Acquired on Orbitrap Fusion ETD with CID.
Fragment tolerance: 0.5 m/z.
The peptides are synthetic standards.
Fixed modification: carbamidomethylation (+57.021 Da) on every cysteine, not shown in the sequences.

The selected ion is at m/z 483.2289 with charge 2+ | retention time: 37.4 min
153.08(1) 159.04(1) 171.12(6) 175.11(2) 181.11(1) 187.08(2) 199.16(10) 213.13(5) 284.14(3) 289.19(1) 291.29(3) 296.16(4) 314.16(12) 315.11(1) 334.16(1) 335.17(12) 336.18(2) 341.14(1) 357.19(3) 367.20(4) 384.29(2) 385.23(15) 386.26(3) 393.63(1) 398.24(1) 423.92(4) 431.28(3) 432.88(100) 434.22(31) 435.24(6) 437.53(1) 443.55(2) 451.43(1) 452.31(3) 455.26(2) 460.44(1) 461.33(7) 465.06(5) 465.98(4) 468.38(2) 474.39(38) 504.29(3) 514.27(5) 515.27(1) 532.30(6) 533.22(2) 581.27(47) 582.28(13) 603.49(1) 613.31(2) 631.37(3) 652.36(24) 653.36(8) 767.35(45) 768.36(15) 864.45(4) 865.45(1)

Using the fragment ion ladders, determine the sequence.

The precursor m/z of 483.2289 at charge 2+ translates to a neutral mass of 964.443 Da.

y ions read from the C-terminal end; the starting point is water plus a proton (19.018):
y1 175.11: +156.09 = R
y2 335.17: +160.06 = C(+57.02)
y3 434.22: +99.05 = V
y4 581.27: +147.05 = F
y5 652.36: +71.09 = A
y6 767.35: +114.99 = D
y7 864.45: +97.10 = P
Subtracting the last y ion from MH+: 101.00 = T

The b-ion series, read from the N-terminus, with a start of 1.007 (one proton):
b2 199.16: +198.15 = a gap that could be P + T, or V + V
b3 314.16: +115.00 = D
b4 385.23: +71.07 = A
b5 532.30: +147.07 = F
b6 631.37: +99.07 = V
From the last b ion to the whole peptide (MH+, less water): 316.07 = a gap that could be C(+57.02) + R

This spectrum was matched to TPDAFVCR, which has a computed mass of 964.444 Da.

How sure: almost certain
Ion assignments: y(1) (175.11) | y(2) (335.17) | y(3) (434.22) | y(4) (581.27) | y(4)^2 (291.29) | y(5) (652.36) | y(6) (767.35) | y(6)^2 (384.29) | y(7) (864.45) | y(7)^2 (432.88) | b(2) (199.16) | b(3) (314.16) | b(4) (385.23) | b(5) (532.30) | b(6) (631.37) | b(3)-H2O (296.16) | b(4)-H2O (367.20) | b(5)-H2O (514.27) | b(6)-H2O (613.31) | a(2) (171.12) | a(4) (357.19) | a(5) (504.29) | p-H2O^2 (474.39) | b(4) 13C (386.26) | y(3) 13C (435.24) | b(5)-H2O 13C (515.27) | b(5) 13C (533.22) | y(4) 13C (582.28) | y(5) 13C (653.36) | y(6) 13C (768.36) | y(7) 13C (865.45)